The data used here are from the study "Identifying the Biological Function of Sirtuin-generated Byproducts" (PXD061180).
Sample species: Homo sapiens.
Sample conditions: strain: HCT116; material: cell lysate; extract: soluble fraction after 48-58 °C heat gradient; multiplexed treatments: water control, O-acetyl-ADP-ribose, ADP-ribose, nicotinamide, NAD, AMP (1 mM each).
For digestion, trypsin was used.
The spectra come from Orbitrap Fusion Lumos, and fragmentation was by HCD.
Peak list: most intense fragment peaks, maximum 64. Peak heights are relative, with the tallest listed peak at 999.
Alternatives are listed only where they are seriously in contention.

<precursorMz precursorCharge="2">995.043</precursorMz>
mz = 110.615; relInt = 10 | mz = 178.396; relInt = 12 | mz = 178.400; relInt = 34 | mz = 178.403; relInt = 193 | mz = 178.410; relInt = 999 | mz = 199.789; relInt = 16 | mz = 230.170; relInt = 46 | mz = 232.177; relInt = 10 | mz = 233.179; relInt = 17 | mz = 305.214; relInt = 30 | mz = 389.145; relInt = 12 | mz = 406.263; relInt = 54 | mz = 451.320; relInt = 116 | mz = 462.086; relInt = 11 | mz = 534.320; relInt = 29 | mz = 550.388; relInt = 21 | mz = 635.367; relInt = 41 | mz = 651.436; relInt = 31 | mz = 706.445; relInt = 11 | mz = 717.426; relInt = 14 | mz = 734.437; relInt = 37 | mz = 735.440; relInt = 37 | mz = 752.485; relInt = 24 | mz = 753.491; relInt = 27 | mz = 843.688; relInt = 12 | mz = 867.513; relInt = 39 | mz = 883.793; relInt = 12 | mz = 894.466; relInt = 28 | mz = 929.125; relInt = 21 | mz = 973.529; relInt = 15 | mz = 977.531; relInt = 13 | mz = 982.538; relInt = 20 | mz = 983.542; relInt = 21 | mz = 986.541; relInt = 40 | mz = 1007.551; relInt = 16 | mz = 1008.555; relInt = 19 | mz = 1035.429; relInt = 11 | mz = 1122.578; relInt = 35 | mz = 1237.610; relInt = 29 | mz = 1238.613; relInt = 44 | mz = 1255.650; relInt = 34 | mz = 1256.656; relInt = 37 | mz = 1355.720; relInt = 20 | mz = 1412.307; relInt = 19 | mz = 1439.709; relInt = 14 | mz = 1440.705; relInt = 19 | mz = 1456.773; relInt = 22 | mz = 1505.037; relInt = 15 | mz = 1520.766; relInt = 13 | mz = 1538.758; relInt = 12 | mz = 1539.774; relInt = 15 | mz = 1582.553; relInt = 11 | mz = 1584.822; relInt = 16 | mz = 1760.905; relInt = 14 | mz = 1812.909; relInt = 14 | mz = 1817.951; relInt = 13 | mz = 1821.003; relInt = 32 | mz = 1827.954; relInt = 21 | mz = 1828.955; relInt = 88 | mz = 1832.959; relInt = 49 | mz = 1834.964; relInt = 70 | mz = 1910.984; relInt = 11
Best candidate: (tmtpro)-TQTVC(cam)LDDTTVK(tmtpro)
Est. probability: 99%
Monoisotopic mass: 1988.0745 Da; Share of listed intensity explained: 27%; Cleavages seen: 11 of 11; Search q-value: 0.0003; Peptide ends: one end was not made by the enzyme
Assigned peaks: tag ion at 305.214 | b1 at 406.263 | y1 at 451.320 | b2 at 534.320 | y2 at 550.388 | b3 at 635.367 | y3 at 651.436 | a4 at 706.445 | b4 at 734.437 | y4 at 752.485 | y5 at 867.513 | b5 at 894.466 | y6 at 982.538 | y6 13C at 983.542 | b6 at 1007.551 | b6 13C at 1008.555 | b7 at 1122.578 | b8 at 1237.610 | y8 at 1255.650 | y8 13C at 1256.656 | b10 at 1439.709 | b10 13C at 1440.705 | b11-H2O at 1520.766 | b11 at 1538.758 | b11 13C at 1539.774